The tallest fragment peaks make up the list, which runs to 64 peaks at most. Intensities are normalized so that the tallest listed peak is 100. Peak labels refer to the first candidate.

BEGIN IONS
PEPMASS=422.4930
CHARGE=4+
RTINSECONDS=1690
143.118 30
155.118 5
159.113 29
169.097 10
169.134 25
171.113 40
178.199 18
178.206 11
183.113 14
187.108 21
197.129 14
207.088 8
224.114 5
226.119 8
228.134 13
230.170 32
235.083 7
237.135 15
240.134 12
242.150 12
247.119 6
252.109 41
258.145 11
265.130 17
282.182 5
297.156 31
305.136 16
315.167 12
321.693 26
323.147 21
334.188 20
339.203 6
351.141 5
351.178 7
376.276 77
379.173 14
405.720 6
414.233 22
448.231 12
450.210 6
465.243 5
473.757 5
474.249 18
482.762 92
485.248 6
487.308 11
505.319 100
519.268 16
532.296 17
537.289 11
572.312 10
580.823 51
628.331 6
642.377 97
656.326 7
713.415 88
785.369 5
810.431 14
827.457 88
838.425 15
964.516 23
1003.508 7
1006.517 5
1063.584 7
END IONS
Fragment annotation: 376.276 -> y1, 505.319 -> y2, 642.377 -> y3, 321.693 -> y3^2, 713.415 -> y4, 827.457 -> y5, 414.233 -> y5^2, 964.516 -> y6, 482.762 -> y6^2, 1063.584 -> y7, 532.296 -> y7^2, 580.823 -> y8^2, 171.113 -> b2, 242.150 -> b3, 487.308 -> y2-18, 810.431 -> y5-17, 405.720 -> y5-17^2, 473.757 -> y6-18^2, 474.249 -> y6-17^2, 572.312 -> y8-17^2, 143.118 -> a2, 159.113 -> VS-28 internal, 169.097 -> VS-18 internal, 169.134 -> VP-28 internal, 187.108 -> VS internal, 197.129 -> VP internal, 224.114 -> HN-28 internal, 228.134 -> GAV internal, 237.135 -> VH internal, 240.134 -> AVS-18 internal, 252.109 -> HN internal, 258.145 -> AVS internal, 315.167 -> GAVS internal, 323.147 -> HNA internal, 334.188 -> PVH internal, 351.178 -> VHN internal, 448.231 -> PVHN internal, 519.268 -> PVHNA internal, 656.326 -> PVHNAH internal, 230.170 -> intact tag
Sequence: IGAVSVPVHNAHEK[TMT6plex], 99%
Molecular formula: C72[13C]4H124N21[15N]O21
Precursor error: +0.8 ppm
Share of listed intensity explained: 83%
From protein: von Willebrand factor A domain-containing protein 8 (Vwa8, Q8CC88)
Position in protein: 732-745
Observed mass: 1685.943 Da
Order not fixed by the main ion series: I1-G2, V4-V6

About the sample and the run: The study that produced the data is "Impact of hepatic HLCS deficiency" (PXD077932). The sample was taken from Mus musculus. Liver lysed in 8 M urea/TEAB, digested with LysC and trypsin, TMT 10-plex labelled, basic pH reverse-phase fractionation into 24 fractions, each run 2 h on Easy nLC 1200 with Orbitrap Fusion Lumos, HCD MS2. Sample details: run type: fraction series; material: liver; genotype: Hlcs floxed; time: 24 h fasted; tmt mix: eGFP-injected control and iCre-injected Hlcs liver knockout; fraction: 17. The enzyme used for digestion was trypsin. Run on Orbitrap Fusion Lumos, fragmented with HCD.